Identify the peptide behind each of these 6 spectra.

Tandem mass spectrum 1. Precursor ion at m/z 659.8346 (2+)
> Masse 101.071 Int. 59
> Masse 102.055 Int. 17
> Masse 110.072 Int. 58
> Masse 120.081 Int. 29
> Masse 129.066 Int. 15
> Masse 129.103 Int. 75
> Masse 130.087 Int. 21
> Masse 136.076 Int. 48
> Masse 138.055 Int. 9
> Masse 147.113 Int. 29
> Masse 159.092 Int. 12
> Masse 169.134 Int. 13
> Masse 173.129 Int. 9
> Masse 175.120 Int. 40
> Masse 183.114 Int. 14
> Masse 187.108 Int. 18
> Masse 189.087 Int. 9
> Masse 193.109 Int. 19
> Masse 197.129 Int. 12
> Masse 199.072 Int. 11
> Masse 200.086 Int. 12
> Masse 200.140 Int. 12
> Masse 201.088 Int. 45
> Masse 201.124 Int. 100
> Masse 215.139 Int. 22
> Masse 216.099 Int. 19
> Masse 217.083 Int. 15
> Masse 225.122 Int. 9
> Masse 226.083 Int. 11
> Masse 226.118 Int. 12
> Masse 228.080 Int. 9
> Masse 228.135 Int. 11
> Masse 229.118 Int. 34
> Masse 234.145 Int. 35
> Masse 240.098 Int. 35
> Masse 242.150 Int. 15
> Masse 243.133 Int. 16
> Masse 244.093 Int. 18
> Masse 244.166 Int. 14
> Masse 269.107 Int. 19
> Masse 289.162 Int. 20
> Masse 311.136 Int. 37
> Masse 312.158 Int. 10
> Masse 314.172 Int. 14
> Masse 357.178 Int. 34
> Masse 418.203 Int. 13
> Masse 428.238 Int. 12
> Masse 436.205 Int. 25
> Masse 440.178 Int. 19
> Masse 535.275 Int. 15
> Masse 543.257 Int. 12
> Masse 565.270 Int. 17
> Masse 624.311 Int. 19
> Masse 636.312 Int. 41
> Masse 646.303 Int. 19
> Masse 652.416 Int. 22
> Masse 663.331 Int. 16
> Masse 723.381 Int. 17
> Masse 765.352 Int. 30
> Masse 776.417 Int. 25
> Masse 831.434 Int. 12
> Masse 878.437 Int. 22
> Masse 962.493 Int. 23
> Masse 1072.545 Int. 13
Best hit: DLQWIQVSDSK
How sure: 0.99
Alternatives: nothing close
Chemical formula: C58H91N15O20
From protein: Kinesin-like protein KIF20B (KIF20B, Q96Q89)
Residues: 314-324
Matched peaks: a2 (201.12) | y1-H2O (129.10) | imm Q (101.07) | y2 (234.15) | b3 (357.18) | b2 (229.12) | y1 (147.11) | y4 (436.21) | y7 (776.42) | y8 (962.49) | y1-NH3 (130.09) | y6-NH3 (646.30) | y6 (663.33) | y5 (535.28) | y9-H2O (1072.55) | imm W (159.09) | b4 (543.26)

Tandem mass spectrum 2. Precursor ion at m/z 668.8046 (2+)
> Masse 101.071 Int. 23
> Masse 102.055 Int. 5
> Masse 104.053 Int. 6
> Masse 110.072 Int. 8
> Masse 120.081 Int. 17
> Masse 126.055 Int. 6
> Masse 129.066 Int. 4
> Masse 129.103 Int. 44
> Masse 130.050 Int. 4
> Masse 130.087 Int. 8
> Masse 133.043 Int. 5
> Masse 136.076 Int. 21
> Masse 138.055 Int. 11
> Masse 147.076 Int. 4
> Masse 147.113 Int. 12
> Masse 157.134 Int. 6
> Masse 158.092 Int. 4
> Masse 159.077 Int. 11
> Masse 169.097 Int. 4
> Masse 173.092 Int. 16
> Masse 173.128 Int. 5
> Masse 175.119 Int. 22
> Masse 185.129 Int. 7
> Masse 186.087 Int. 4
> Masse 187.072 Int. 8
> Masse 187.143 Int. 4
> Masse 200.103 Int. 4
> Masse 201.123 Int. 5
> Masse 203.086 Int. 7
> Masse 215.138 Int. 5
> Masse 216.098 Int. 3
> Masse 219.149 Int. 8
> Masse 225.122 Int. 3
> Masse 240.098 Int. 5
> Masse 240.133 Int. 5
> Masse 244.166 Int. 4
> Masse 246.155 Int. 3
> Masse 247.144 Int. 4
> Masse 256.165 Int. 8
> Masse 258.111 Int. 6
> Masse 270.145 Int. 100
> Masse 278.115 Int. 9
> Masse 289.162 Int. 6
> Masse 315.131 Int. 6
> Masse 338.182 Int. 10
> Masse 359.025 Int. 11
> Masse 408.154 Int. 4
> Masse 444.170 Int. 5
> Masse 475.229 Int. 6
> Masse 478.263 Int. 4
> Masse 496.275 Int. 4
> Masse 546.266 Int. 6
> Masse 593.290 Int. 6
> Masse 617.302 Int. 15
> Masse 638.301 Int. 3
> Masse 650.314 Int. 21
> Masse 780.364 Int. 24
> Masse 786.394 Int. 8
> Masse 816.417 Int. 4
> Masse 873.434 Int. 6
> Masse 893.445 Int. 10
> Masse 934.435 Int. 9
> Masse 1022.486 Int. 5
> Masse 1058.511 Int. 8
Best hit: DAQELYAAGENR
How sure: 0.90
Alternatives: nothing close
Chemical formula: C55H85N17O22
Matched peaks: y7 (780.36) | imm Q (101.07) | y1 (175.12) | imm Y (136.08) | y6 (617.30) | a2 (159.08) | y8 (893.45) | b2 (187.07) | y5 (546.27) | y2 (289.16) | int(AGE) (258.11) | b3 (315.13) | y4 (475.23) | b4 (444.17) | int(AGE-H2O) (240.10) | imm E (102.06) | y9 (1022.49) | y1-NH3 (158.09) | int(AAG) (200.10)

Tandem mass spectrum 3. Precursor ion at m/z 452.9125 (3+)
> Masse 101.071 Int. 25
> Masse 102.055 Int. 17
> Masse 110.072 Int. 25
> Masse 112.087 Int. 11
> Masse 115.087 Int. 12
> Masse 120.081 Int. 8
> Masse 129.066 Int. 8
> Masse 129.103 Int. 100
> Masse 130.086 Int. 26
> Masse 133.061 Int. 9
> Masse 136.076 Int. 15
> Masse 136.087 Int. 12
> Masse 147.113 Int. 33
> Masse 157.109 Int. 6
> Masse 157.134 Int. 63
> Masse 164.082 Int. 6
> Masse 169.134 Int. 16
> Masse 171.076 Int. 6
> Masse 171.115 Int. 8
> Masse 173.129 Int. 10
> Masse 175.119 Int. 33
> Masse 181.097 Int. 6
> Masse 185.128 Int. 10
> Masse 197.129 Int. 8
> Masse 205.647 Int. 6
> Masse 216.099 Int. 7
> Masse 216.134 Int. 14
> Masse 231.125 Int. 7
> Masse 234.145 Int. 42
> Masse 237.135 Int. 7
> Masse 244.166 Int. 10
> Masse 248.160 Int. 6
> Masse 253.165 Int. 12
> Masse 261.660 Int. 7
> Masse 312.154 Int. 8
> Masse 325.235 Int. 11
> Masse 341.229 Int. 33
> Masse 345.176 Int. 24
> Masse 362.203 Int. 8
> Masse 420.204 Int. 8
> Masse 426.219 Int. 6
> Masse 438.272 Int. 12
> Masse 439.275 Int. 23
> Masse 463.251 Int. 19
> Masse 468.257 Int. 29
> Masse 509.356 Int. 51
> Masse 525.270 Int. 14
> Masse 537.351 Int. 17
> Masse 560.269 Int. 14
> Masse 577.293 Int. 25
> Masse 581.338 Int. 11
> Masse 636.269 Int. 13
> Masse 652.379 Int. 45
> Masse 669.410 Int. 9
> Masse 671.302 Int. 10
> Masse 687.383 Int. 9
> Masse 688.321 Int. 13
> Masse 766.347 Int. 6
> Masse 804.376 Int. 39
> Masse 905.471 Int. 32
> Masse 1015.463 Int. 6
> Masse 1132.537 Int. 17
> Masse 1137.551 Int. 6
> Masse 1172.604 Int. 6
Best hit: ALRPVDQNTQSK
How sure: 0.99
Alternatives: nothing close
Chemical formula: C56H97N19O20
From protein: Histone-lysine N-methyltransferase, H3 lysine-36 specific (NSD1, Q96L73)
Residues: 2438-2449
Matched peaks: y1-H2O (129.10) | a2 (157.13) | a5 (509.36) | b6 (652.38) | y2 (234.15) | b3 (341.23) | y1 (147.11) | int(RPVD) (468.26) | y1-NH3 (130.09) | y5 (577.29) | imm Q (101.07) | y3-NH3 (345.18) | y4 (463.25) | b5 (537.35) | y2-H2O (216.13) | y5-NH3 (560.27) | y6-NH3 (688.32) | imm R-NH3 (112.09) | b2 (185.13) | int(PVD) (312.15) | y3 (362.20) | y10 (1172.60)

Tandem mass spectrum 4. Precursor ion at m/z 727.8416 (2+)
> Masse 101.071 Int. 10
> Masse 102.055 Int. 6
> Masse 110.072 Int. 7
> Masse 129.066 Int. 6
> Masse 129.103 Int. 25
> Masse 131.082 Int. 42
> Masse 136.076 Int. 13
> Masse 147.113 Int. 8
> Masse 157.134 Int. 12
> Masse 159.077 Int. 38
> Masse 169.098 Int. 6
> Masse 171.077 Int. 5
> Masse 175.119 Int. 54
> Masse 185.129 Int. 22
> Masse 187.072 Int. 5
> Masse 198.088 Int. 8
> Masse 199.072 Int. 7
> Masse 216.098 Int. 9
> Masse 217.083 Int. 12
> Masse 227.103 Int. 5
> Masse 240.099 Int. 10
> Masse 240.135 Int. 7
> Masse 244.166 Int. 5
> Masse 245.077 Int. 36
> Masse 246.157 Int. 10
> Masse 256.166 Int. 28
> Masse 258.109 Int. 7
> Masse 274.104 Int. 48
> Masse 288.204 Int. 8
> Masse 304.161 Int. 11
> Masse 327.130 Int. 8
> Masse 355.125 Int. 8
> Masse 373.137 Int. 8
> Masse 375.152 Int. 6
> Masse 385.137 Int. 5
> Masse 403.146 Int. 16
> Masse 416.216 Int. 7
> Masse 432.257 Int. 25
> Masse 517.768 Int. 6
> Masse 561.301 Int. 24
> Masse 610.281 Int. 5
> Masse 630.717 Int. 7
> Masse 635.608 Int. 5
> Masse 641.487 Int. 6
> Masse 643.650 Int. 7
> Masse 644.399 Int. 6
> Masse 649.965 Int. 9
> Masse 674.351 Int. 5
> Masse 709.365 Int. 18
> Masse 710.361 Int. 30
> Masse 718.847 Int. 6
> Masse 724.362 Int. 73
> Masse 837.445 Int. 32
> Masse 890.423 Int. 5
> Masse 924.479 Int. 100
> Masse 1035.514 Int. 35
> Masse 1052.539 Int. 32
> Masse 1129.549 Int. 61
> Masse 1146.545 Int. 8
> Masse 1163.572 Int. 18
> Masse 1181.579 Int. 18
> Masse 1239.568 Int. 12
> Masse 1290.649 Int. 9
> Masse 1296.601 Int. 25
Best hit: SADEQSIYEKER
How sure: 0.99
Alternatives: nothing close
Chemical formula: C60H95N17O25
From protein: SWI/SNF-related matrix-associated actin-dependent regulator of chromatin subfamily A containing DEAD/H box 1 (SMARCAD1, Q9H4L7)
Residues: 696-707
Matched peaks: y7 (924.48) | y5 (724.36) | y1 (175.12) | b3 (274.10) | a2 (131.08) | b2 (159.08) | int(DE) (245.08) | y8-NH3 (1035.51) | y6 (837.45) | y8 (1052.54) | y10 (1296.60) | y3 (432.26) | y4 (561.30) | y9 (1181.58) | y9-H2O (1163.57) | b4 (403.15) | imm Y (136.08) | int(DE-CO) (217.08) | y2 (304.16) | imm Q (101.07) | int(EQ-H2O) (240.10) | int(QS) (216.10) | int(DEQ-H2O) (355.13) | int(QS-H2O) (198.09) | int(DEQ) (373.14) | int(EQ) (258.11) | y8-H2O++ (517.77) | a4 (375.15) | imm E (102.06) | b4-H2O (385.14) | int(AD) (187.07)

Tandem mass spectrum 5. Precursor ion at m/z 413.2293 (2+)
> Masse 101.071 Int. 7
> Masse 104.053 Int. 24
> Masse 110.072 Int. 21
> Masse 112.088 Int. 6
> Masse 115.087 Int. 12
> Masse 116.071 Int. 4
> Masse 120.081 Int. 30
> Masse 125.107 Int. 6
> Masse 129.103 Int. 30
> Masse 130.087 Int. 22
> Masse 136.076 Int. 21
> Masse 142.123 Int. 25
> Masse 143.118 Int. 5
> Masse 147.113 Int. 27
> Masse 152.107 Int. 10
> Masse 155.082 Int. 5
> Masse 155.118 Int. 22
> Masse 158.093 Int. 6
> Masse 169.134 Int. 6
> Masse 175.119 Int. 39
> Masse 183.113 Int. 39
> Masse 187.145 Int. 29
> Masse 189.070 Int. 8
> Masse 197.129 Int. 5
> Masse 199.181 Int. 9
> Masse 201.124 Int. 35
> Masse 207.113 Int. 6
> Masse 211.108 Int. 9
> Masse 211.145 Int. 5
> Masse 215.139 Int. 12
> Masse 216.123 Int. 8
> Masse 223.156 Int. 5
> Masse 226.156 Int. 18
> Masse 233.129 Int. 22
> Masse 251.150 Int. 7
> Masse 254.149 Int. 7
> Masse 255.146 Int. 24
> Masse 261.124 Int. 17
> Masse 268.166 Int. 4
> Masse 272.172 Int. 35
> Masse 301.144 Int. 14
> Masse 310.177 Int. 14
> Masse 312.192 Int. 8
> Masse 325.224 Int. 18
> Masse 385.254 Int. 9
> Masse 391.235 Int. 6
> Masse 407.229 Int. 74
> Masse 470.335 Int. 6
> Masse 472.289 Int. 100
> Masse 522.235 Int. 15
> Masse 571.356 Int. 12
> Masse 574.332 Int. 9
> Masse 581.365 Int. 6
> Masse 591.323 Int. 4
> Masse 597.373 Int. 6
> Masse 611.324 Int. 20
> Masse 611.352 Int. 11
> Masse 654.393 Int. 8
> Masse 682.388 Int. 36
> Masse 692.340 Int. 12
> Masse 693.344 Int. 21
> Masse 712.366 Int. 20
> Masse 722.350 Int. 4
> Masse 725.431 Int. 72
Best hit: LTGFPYK
How sure: 0.99
Alternatives: nothing close
Chemical formula: C41H60N8O10
From protein: Ribosome biogenesis protein BMS1 homolog (BMS1, Q14692)
Residues: 1029-1035
Matched peaks: y3 (407.23) | imm F (120.08) | y1-H2O (129.10) | a2 (187.15) | y1 (147.11) | y1-NH3 (130.09) | imm Y (136.08) | y5 (611.32) | y6 (712.37) | y2 (310.18) | b2 (215.14) | b3-H2O (254.15) | b2-H2O (197.13)

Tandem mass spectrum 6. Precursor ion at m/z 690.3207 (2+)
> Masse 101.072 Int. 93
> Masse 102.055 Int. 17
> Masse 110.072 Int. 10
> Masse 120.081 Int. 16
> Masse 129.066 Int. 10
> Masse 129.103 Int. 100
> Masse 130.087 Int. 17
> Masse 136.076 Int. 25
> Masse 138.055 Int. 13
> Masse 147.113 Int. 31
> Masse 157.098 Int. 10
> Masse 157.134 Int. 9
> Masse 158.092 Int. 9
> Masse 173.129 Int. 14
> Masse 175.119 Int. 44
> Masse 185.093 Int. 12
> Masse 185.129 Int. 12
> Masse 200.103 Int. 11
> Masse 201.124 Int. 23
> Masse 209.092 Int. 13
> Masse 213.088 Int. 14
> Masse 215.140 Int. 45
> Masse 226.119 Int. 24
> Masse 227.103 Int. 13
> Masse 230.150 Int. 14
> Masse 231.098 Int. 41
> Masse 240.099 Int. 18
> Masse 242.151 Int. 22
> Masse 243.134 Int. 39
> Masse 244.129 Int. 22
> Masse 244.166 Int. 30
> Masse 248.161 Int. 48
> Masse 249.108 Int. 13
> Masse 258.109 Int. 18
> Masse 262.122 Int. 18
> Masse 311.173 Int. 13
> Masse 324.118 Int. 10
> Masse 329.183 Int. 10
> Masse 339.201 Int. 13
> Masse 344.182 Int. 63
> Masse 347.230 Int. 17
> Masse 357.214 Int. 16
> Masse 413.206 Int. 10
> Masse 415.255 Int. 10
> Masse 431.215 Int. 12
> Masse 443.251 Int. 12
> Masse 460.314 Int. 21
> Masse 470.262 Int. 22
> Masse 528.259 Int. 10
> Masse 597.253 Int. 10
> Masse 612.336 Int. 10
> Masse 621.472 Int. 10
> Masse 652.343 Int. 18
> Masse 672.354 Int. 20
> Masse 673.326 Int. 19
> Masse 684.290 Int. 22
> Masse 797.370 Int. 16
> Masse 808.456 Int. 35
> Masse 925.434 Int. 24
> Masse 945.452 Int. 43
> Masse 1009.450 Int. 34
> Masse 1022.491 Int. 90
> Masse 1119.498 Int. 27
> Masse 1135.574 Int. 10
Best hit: LEQPDLSSEM[+15.9949]SK
How sure: 0.99
Alternatives: nothing close
Chemical formula: C56H94N14O24S
From protein: General transcription factor 3C polypeptide 2 (GTF3C2, Q8WUA4)
Residues: 79-90
Matched peaks: y1-H2O (129.10) | imm Q (101.07) | a2 (215.14) | y9-CH4SO (945.45) | b2 (243.13) | y9 (1009.45) | y1 (147.11) | y10-H2O (1119.50) | y6 (684.29) | y1-NH3 (130.09) | imm E (102.06) | y7 (797.37) | y5 (597.25)

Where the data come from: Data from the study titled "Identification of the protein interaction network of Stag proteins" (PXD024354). The specimen is from Homo sapiens. The study maps chromatin-bound STAG1 (SA1) interaction partners in HCT116 cells with and without acute auxin-induced RAD21 (cohesin) degradation. SA1 immunoprecipitations from untreated, auxin-treated, control siRNA and SA1 siRNA cells, plus IgG mock pulldowns, were compared by label-free quantification in three biological replicates. Enzyme used for proteolysis: trypsin. The data come from Q Exactive. Fragment peaks have been charge-reduced to 1+ wherever their charge could be determined.